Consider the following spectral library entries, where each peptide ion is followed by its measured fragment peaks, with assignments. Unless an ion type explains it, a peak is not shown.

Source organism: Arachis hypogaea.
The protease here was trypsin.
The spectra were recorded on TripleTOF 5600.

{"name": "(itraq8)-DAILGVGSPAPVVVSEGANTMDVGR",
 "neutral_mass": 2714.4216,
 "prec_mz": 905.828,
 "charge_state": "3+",
 "mz": [175.120, 305.213, 331.209, 365.219, 420.234, 491.273, 774.477, 873.537, 920.413, 930.565, 999.567, 1017.596, 1049.464, 1136.499, 1185.677, 1235.578],
 "rel_int": [57, 27, 65, 31, 51, 38, 25, 32, 76, 34, 44, 87, 46, 100, 32, 28],
 "ion": ["y(1)+", "intact tag", "y(3)+", "internal-PAPV", "b(1)+", "b(2)+", "b(5)+", "b(6)+", "y(9)+", "b(7)+", "b(8)-H2O+", "b(8)+", "y(10)+", "y(11)+", "b(10)+", "y(12)+"]}
Confidence in the match: 99%

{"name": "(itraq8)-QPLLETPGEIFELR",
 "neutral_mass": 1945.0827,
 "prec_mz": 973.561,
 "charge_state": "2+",
 "mz": [288.206, 405.281, 433.267, 547.278, 564.323, 643.409, 677.403, 885.530, 960.519, 965.022, 1061.550, 1173.592, 1190.604, 1946.085],
 "rel_int": [10, 10, 61, 5, 4, 5, 7, 5, 6, 4, 10, 4, 4, 100],
 "ion": ["y(2)+", "a(1)+", "b(1)+", "y(4)-NH3+", "y(4)+", "b(3)+", "y(5)+", "b(5)+", "y(8)+", "p-NH3++", "y(9)+", "y(10)-NH3+", "y(10)+", "p+"]}
Confidence in the match: 99%